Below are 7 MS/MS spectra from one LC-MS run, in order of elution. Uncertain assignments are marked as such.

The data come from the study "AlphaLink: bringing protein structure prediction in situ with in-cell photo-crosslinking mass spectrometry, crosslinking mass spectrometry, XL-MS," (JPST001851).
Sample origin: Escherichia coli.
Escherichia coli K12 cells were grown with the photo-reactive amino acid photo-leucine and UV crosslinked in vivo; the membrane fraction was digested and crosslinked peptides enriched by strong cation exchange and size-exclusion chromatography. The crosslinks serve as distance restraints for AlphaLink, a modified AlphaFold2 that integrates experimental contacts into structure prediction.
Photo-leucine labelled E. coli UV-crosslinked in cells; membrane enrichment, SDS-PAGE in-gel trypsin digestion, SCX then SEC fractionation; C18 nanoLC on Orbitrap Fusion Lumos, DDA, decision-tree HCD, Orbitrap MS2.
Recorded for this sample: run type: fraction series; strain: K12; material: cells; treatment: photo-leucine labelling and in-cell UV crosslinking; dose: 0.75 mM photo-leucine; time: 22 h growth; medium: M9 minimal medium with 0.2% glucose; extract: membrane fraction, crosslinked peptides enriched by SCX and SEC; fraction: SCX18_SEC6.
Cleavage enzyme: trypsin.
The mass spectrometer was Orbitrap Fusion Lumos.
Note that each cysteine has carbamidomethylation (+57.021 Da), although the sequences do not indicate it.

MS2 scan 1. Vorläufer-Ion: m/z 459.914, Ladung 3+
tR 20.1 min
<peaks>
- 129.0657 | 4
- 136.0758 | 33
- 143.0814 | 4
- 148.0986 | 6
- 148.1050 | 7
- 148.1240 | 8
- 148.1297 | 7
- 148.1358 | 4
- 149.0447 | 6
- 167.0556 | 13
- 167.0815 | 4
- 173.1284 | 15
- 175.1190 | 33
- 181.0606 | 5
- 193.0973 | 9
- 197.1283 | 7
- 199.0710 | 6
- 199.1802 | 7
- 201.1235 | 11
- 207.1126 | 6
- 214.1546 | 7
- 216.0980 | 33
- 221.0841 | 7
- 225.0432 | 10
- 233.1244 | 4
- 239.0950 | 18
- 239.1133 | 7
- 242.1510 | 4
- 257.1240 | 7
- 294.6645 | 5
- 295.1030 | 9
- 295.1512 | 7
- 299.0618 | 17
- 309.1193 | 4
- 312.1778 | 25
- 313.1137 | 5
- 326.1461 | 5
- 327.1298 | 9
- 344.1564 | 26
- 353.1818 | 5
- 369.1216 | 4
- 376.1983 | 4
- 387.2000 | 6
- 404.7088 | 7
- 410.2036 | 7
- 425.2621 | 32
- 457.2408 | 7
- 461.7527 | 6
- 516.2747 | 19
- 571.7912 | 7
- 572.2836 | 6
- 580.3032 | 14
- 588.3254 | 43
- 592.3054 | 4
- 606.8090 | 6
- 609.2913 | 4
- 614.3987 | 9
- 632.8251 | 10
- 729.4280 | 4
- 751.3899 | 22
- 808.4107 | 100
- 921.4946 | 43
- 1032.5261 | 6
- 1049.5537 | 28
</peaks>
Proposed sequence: ISQQIGYYLHR (99%)
Share of listed intensity explained: 63%
Peak annotations: 136.0758: immonium Y | 173.1284: a2 | 175.1190: y1 | 201.1235: b2 | 214.1546: int. QI-CO | 216.0980: int. SQ | 242.1510: int. QI | 257.1240: int. QQ | 294.6645: y4++ | 295.1512: y2-NH3 | 312.1778: y2 | 326.1461: int. SQQ-H2O | 344.1564: int. SQQ | 376.1983: y5++ | 404.7088: y6++ | 425.2621: y3 | 457.2408: b4 | 588.3254: y4 | 632.8251: y10++ | 751.3899: y5 | 808.4107: y6 | 921.4946: y7 | 1032.5261: y8-NH3 | 1049.5537: y8

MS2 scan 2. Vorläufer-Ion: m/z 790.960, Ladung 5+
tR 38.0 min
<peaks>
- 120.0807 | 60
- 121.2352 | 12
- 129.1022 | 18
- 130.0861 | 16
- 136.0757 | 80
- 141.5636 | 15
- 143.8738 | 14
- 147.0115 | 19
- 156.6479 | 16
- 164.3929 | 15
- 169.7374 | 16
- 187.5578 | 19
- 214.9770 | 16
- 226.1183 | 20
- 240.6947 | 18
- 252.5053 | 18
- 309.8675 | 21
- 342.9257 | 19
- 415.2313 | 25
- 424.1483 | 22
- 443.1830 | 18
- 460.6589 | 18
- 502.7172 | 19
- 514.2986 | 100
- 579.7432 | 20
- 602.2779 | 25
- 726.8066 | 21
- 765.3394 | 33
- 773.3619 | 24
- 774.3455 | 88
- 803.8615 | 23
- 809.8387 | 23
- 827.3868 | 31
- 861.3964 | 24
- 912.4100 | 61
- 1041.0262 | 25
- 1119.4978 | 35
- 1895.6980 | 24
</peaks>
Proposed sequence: DGKAETYFVALDDTGHVINSGYQTCAEYDTDPQAAK (60%)
Peak annotations: 120.0807: immonium F | 129.1022: y1-H2O | 130.0861: y1-NH3 | 136.0757: immonium Y | 226.1183: int. PQ | 514.2986: y5 | 602.2779: b6 | 726.8066: y13-NH3++ | 765.3394: b7 | 827.3868: y8-H2O | 912.4100: b8 | 1119.4978: y10-H2O

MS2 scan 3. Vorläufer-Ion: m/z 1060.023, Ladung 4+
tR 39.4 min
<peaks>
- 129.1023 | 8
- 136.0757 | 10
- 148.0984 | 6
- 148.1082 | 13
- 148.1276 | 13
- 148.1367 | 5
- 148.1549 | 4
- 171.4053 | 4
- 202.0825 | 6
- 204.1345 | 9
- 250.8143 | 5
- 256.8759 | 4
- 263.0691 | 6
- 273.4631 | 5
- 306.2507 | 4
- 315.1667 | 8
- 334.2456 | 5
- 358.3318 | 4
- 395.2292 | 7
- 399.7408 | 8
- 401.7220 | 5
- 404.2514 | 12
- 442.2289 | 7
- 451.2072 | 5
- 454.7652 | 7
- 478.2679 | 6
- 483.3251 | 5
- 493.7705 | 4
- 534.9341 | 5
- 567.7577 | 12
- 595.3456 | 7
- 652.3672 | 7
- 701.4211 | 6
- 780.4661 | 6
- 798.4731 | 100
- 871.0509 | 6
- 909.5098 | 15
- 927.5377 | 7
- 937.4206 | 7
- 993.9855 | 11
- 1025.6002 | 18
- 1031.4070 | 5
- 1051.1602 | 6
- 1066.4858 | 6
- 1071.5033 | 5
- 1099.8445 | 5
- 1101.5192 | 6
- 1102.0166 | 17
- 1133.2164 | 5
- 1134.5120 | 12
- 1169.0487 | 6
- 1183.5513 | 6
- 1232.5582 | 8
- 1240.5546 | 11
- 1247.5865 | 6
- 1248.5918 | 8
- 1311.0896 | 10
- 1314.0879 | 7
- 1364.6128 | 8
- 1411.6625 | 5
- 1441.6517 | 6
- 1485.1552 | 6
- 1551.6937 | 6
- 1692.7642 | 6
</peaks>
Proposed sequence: KPTDAESYGNAIYIANHQNNYDM(+15.99)VTASNIVQPPTVTVGK (90%)
Share of listed intensity explained: 56% | Source protein: 1-acyl-sn-glycerol-3-phosphate acyltransferase (plsC, P26647) | Protein positions: 57-95 | Organism: Escherichia coli
Peak annotations: 129.1023: y1-H2O | 136.0757: immonium Y | 202.0825: int. SN | 204.1345: y2 | 263.0691: int. DM(+15.99) | 315.1667: int. SNI | 395.2292: int. PPTV | 399.7408: y8++ | 404.2514: y4 | 442.2289: b4 | 451.2072: int. ANHQ | 454.7652: y9-H2O++ | 567.7577: b11++ | 595.3456: int. PPTVTV | 701.4211: y7 | 780.4661: y8-H2O | 798.4731: y8 | 909.5098: y9-NH3 | 1025.6002: y10 | 1071.5033: b29+++ | 1101.5192: b20++ | 1134.5120: b11 | 1240.5546: b22++ | 1247.5865: b12 | 1248.5918: b12 isotope | 1314.0879: b23++

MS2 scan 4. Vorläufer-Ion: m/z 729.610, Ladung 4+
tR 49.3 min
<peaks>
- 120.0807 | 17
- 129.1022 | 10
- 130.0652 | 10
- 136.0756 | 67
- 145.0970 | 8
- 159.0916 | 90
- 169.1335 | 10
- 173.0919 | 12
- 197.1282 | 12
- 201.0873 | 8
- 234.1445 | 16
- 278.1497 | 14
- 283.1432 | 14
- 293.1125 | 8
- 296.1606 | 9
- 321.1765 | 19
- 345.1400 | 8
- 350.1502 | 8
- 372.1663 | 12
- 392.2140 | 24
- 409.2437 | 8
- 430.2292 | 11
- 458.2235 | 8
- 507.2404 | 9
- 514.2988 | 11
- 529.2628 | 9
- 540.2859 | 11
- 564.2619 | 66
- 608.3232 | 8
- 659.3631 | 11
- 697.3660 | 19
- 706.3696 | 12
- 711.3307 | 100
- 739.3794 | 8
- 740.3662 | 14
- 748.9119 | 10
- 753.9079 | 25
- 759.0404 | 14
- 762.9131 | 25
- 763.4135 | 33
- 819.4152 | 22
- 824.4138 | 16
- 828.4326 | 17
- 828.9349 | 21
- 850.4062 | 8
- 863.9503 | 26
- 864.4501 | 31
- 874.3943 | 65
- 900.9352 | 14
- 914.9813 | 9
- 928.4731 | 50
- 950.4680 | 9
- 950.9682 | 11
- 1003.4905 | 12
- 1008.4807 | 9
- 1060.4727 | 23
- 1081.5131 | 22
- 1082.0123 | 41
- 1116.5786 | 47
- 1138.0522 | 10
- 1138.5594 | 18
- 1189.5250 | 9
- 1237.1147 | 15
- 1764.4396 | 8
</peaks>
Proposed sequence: VSGNSPVIFDVTHALQCRDPFGAASGGR (90%)
Share of listed intensity explained: 15% | Source protein: 2-dehydro-3-deoxyphosphooctonate aldolase (kdsA, Q8XDE7) | Protein positions: 190-217 | Organism: Escherichia coli
Peak annotations: 120.0807: immonium F | 759.0404: y21+++ | 819.4152: y9 | 824.4138: y23+++ | 850.4062: y16++ | 900.9352: y17++ | 950.4680: y18++ | 950.9682: y18++ isotope | 1081.5131: y20++ | 1082.0123: y20++ isotope | 1138.0522: y21++ | 1138.5594: y21++ isotope
Apparently also in the isolation window: ATGDIATVHHLPPTLMAQWYFGDASSK [z=4] - 173.0919: b2 | 234.1445: y2 | 321.1765: y3 | 345.1400: b4 | 392.2140: y4 | 458.2235: b5 | 507.2404: y5 | 529.2628: b6 | 564.2619: y6 | 711.3307: y7 | 874.3943: y8 | 1003.4905: b10 | 1060.4727: y9 | 1116.5786: b11

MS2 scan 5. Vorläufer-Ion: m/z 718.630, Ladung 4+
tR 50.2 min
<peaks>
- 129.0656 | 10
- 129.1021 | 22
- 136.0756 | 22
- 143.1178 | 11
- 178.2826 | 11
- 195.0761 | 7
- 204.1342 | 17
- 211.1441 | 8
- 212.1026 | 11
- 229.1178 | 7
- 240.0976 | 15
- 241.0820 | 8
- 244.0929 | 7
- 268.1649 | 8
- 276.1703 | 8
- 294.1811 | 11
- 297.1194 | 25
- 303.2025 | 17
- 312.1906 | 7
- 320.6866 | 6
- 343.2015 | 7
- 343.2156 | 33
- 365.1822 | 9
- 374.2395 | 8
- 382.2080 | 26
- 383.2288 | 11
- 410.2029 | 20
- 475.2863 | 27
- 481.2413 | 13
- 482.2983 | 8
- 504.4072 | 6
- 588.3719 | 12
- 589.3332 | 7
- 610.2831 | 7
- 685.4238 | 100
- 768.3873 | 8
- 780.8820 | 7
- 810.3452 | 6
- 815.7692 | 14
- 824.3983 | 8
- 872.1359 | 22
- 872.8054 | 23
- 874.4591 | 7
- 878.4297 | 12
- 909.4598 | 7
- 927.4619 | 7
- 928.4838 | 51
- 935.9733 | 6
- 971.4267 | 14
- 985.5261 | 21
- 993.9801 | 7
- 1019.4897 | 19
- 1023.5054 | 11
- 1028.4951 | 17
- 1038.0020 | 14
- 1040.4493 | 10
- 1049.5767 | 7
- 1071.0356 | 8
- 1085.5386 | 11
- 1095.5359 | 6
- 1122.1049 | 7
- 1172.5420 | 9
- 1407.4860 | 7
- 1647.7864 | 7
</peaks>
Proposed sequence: EQGIAEFKLPDRVECVDSLPLTAVGK (90%)
Share of listed intensity explained: 57% | Source protein: Enterobactin synthase component E (entE, Q8XBV3) | Protein positions: 495-520 | Organism: Escherichia coli
Peak annotations: 129.1021: y1-H2O | 204.1342: y2 | 211.1441: int. LP | 229.1178: int. VE | 240.0976: b2-H2O | 241.0820: b2-NH3 | 276.1703: int. FK | 294.1811: int. PLT-H2O | 297.1194: b3-H2O | 303.2025: y3 | 312.1906: int. PLT | 343.2156: y7++ | 374.2395: y4 | 383.2288: int. PLTA | 410.2029: b4-H2O | 475.2863: y5 | 481.2413: b5-H2O | 482.2983: int. PLTAV | 588.3719: y6 | 610.2831: b6-H2O | 685.4238: y7 | 872.1359: y24+++ | 878.4297: b15-NH3++ | 927.4619: b16-H2O++ | 928.4838: y17++ | 993.9801: b17++ | 1028.4951: b18-H2O++

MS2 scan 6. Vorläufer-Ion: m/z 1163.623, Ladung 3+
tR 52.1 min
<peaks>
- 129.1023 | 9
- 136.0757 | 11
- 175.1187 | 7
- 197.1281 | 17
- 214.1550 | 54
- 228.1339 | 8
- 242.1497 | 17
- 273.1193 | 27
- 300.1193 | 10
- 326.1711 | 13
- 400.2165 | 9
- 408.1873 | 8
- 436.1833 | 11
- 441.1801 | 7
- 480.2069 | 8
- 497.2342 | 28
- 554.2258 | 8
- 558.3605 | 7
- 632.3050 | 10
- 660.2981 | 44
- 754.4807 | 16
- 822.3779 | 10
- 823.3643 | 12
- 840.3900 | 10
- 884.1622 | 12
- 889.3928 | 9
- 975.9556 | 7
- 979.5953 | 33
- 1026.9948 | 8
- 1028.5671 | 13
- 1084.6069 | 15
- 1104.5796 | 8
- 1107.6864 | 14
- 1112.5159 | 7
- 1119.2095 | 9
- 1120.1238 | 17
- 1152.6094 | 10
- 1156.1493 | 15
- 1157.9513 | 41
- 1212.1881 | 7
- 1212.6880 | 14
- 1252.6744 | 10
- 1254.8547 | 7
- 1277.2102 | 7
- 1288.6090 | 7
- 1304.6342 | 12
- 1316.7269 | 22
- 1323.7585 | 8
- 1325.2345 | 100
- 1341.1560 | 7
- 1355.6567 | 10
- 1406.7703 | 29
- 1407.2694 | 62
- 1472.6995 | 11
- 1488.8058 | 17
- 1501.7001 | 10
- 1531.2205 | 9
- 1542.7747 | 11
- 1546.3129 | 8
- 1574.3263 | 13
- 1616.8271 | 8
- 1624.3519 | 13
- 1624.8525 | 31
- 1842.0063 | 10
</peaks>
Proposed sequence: QITGNYYPELAALNVENFKTDKPQPVNALLK (90%)
Share of listed intensity explained: 70% | Source protein: Outer membrane protein TolC (tolC, P02930) | Protein positions: 206-236 | Organism: Escherichia coli
Peak annotations: 129.1023: y1-H2O | 136.0757: immonium Y | 197.1281: int. PV | 214.1550: a2 | 228.1339: int. LN | 242.1497: b2 | 273.1193: int. TGN | 326.1711: b3-NH3 | 400.2165: b4 | 436.1833: int. TGNY | 497.2342: b5-NH3 | 558.3605: y5 | 660.2981: b6-NH3 | 754.4807: y7 | 822.3779: b7-H2O | 823.3643: b7-NH3 | 840.3900: b7 | 979.5953: y9 | 1084.6069: y19++ | 1107.6864: y10 | 1120.1238: y20++ | 1157.9513: precursor-NH3+++ | 1212.1881: y22++ | 1212.6880: y22++ isotope | 1316.7269: y24-NH3++ | 1323.7585: y12 | 1325.2345: y24++ | 1406.7703: y25++ | 1407.2694: y25++ isotope | 1624.3519: y29++ | 1624.8525: y29++ isotope | 1842.0063: y16

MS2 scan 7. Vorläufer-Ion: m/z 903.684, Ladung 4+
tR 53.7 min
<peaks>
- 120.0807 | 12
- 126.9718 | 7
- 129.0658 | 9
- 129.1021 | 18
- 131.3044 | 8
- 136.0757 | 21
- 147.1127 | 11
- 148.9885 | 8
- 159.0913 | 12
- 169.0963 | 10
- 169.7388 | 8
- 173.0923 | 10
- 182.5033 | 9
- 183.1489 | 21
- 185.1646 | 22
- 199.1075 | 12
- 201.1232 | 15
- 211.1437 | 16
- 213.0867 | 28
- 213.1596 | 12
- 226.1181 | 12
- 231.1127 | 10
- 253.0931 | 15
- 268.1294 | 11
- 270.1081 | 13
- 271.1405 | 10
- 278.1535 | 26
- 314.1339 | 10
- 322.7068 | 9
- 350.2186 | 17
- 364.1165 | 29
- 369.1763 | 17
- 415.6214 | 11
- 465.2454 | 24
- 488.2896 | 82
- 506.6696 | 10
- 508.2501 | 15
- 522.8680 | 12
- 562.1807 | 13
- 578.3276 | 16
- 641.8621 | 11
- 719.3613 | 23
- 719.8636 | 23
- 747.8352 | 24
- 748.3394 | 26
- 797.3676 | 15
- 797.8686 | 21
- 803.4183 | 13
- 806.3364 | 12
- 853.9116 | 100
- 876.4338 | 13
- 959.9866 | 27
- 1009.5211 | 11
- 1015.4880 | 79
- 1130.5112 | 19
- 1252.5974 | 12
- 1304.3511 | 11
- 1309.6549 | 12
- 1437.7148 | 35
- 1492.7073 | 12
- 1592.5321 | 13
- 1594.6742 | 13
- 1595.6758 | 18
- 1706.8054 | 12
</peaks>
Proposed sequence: VIHDISEMNRIEPGDVLVTDM(+15.99)TDPDWEPIMK (90%)
Share of listed intensity explained: 67% | Source protein: Phosphoenolpyruvate synthase (ppsA, P23538) | Protein positions: 376-406 | Organism: Escherichia coli
Peak annotations: 129.1021: y1-H2O | 147.1127: y1 | 159.0913: immonium W | 183.1489: int. PI-CO | 185.1646: a2 | 201.1232: int. IS | 211.1437: int. PI | 213.0867: int. DP | 213.1596: b2 | 253.0931: int. HD | 270.1081: int. PGD | 278.1535: y2 | 314.1339: int. TDP | 350.2186: b3 | 364.1165: int. TDM(+15.99) | 369.1763: int. PGDV | 465.2454: b4 | 488.2896: y4 | 508.2501: y8++ | 578.3276: b5 | 719.3613: b12++ | 719.8636: b12++ isotope | 803.4183: y6 | 853.9116: b15++ | 959.9866: b17++ | 1009.5211: b18++ | 1015.4880: y8 | 1130.5112: y9 | 1437.7148: b12 | 1594.6742: y13 | 1595.6758: y13 isotope | 1706.8054: b15